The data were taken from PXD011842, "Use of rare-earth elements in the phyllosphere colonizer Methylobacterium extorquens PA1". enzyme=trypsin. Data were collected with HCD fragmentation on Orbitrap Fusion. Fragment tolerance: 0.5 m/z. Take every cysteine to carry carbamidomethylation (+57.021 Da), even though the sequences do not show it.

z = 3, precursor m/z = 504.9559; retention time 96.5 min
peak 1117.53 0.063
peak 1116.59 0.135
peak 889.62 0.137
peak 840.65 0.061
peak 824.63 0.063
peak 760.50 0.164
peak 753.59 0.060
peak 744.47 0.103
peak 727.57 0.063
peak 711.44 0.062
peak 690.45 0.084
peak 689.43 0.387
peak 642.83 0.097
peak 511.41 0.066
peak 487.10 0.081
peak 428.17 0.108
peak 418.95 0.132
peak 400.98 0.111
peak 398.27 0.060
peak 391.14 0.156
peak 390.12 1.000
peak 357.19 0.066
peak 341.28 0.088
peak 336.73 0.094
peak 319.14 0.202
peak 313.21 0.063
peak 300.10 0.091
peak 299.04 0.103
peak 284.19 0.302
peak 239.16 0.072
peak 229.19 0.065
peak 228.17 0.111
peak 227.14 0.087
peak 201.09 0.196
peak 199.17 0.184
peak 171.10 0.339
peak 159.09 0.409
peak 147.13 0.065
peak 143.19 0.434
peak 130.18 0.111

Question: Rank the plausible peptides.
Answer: AVLIGGIEAWLASRG (99%)

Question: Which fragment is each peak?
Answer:
143.19 a2
159.09 Imm-W
171.10 b2
199.17 b4(2+)
284.19 b3
319.14 y3
390.12 y4
391.14 y4 iso1
511.41 b6
689.43 y6
690.45 y6 iso1
753.59 b8
760.50 y7
824.63 b9
1116.59 y11
1117.53 y11 iso1

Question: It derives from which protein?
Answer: SufD family Fe-S cluster assembly protein (KEC54_22400, A0AAX3WF51), residues 426 to 440 (other genes whose proteins hold it: 2).

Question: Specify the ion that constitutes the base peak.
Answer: At m/z 390.12: y4, corresponding to the last 4 residues (ASRG), charge 1+.